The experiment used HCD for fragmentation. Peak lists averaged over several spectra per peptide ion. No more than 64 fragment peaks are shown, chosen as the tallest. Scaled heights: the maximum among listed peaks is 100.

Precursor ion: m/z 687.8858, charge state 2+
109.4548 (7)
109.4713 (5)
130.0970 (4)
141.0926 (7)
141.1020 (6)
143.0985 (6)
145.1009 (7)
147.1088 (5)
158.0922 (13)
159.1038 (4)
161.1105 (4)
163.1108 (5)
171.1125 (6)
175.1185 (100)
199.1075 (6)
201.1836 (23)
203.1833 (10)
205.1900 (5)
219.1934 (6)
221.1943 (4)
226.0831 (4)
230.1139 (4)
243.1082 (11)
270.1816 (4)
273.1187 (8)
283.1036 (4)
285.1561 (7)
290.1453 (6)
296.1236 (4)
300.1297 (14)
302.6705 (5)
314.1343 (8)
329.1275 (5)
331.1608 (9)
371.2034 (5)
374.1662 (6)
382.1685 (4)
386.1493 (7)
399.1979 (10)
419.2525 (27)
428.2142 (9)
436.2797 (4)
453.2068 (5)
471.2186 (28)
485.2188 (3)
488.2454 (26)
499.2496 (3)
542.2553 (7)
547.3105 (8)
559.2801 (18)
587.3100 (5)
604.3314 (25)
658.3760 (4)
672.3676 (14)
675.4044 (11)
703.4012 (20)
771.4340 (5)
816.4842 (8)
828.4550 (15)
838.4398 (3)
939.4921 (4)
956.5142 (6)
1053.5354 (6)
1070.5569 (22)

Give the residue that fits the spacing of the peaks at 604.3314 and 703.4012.
Taking the difference yields 99.0698, in agreement with valine (V), residue mass 99.0684.

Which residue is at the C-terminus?
Arginine, R.

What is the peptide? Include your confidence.
[+304.2054]-NQGVIAPTDR
ID confidence: near certain, 99%

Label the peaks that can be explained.
y1	175.1185
y4-NH3	471.2186
b1	419.2525
y4	488.2454
b3	604.3314
b4	703.4012
y5	559.2801
y8	828.4550
y6	672.3676
y1-NH3	158.0922
a4	675.4044
y2-NH3	273.1187
internal-PTD	314.1343
b5	816.4842
b2	547.3105
y5-NH3	542.2553
internal-QGV	285.1561
internal-PT	199.1075
y2	290.1453
y3-NH3	374.1662
y9	956.5142
internal-PT-CO	171.1125
y7	771.4340
b3-NH3	587.3100
y9-NH3	939.4921
internal-GVI	270.1816
internal-PTD-H2O	296.1236

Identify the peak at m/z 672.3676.
You are looking at y6 at m/z 672.3676, which corresponds to the last 6 residues (IAPTDR), charge 1+.